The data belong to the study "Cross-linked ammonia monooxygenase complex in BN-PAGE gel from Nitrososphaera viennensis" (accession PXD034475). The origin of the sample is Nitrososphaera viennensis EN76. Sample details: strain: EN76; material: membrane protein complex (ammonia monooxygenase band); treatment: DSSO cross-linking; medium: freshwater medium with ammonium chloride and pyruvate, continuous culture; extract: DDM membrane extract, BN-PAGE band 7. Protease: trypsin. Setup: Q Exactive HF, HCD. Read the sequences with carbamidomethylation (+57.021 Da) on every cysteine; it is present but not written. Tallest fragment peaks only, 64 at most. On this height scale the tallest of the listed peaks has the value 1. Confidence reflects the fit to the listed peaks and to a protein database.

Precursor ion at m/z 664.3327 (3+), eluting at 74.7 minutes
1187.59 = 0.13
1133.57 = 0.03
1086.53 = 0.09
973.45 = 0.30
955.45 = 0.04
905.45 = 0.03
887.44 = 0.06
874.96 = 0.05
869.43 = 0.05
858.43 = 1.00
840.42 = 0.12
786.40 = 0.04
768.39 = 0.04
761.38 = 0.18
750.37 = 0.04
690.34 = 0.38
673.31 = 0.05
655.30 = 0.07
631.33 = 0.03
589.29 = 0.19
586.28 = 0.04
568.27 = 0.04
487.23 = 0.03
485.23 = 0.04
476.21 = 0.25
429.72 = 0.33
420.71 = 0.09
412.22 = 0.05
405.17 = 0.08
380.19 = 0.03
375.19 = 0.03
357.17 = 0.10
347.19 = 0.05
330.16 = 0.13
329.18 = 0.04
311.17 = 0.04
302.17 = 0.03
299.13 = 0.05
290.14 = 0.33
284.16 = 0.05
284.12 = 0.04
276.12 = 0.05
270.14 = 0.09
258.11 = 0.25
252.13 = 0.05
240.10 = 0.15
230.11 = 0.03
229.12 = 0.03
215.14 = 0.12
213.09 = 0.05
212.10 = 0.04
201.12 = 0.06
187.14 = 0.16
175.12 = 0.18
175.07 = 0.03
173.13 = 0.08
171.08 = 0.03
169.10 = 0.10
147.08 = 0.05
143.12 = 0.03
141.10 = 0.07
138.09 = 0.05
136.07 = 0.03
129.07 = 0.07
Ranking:
- SSTVGATSITLDPATIADDR (confidence 99%)
Modifications: none
Formula: C82H139N23O34
Bonds covered: 14 of 19
From protein: Uncharacterized protein (NVIE_016740, A0A060HS03)
Protein positions: 411-430
Protein's organism: Nitrososphaera viennensis
Peptide ends: one end was not made by the enzyme
Residues whose order the peaks leave open: G5-I9
What each peak is:
1187.59 = 0.13 y11
1133.57 = 0.03 b12
1086.53 = 0.09 y10
973.45 = 0.30 y9
955.45 = 0.04 y9-H2O
905.45 = 0.03 b10
887.44 = 0.06 b10-H2O
874.96 = 0.05 none
869.43 = 0.05 none
858.43 = 1.00 y8
840.42 = 0.12 y8-H2O
786.40 = 0.04 b9-H2O
768.39 = 0.04 none
761.38 = 0.18 y7
750.37 = 0.04 none
690.34 = 0.38 y6
673.31 = 0.05 b8-H2O
655.30 = 0.07 none
631.33 = 0.03 none
589.29 = 0.19 y5
586.28 = 0.04 b7-H2O
568.27 = 0.04 none
487.23 = 0.03 y9++
485.23 = 0.04 b6-H2O
476.21 = 0.25 y4
429.72 = 0.33 y8++
420.71 = 0.09 y8-H2O++
412.22 = 0.05 none
405.17 = 0.08 y3
380.19 = 0.03 none
375.19 = 0.03 b4
357.17 = 0.10 b4-H2O
347.19 = 0.05 a4
330.16 = 0.13 int TLD
329.18 = 0.04 int TVGA
311.17 = 0.04 none
302.17 = 0.03 int TSI
299.13 = 0.05 none
290.14 = 0.33 y2
284.16 = 0.05 int TSI-H2O
284.12 = 0.04 int DPA
276.12 = 0.05 b3
270.14 = 0.09 int PAT
258.11 = 0.25 b3-H2O
252.13 = 0.05 int PAT-H2O
240.10 = 0.15 none
230.11 = 0.03 int GAT
229.12 = 0.03 int LD
215.14 = 0.12 int IT
213.09 = 0.05 int DP
212.10 = 0.04 int GAT-H2O
201.12 = 0.06 int TV
187.14 = 0.16 int IT-CO
175.12 = 0.18 y1
175.07 = 0.03 b2
173.13 = 0.08 int TV-CO
171.08 = 0.03 none
169.10 = 0.10 int PA
147.08 = 0.05 a2
143.12 = 0.03 none
141.10 = 0.07 int PA-CO
138.09 = 0.05 none
136.07 = 0.03 none
129.07 = 0.07 int GA